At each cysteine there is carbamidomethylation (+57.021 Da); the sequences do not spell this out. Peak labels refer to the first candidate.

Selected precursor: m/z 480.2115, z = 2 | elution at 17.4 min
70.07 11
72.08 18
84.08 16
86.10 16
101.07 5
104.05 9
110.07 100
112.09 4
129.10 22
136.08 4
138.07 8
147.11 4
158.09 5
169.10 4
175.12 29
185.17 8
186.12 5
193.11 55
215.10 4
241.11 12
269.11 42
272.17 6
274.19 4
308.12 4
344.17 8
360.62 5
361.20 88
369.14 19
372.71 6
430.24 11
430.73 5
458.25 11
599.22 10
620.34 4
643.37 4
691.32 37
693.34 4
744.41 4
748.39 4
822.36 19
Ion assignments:
175.12 → y1 +R
361.20 → y2 +W
691.32 → y6
822.36 → y7 +M
269.11 → b2 +HM
599.22 → b6
158.09 → y1-NH3
344.17 → y2-NH3
308.12 → b3-H2O
241.11 → a2
104.05 → Imm-M
110.07 → Imm-H
112.09 → Imm-R-NH3
Matches: {"HMGASDWR": 0.99}
Elemental formula: C40H58N14O12S
Monoisotopic mass: 958.4079 Da
Precursor error: +0.5 ppm
Cleavages seen: 4 of 7
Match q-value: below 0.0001
Taxon: Frankia alni
Measured neutral mass: 958.408 Da

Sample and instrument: The biological material was derived from Frankia alni ACN14a. Recorded for this sample: strain: ACN14a. enzyme=trypsin. Mass spectrometer: Q Exactive.